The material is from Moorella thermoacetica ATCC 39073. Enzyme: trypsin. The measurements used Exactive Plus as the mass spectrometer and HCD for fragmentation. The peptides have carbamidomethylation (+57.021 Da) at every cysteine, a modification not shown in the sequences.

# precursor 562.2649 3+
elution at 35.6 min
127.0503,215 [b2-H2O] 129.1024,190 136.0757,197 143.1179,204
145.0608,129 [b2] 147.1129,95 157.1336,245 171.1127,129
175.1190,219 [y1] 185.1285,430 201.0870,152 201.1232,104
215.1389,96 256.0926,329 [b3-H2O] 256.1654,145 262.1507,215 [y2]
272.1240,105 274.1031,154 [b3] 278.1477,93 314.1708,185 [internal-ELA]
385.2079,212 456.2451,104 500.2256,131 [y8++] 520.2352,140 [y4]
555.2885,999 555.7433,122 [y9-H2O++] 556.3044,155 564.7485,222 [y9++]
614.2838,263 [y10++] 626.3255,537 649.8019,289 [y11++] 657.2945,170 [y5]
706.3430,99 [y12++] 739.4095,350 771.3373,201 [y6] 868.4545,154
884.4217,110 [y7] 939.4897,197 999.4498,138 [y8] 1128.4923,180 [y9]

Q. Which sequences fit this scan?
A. GSELAVEDLNHEESR (99%)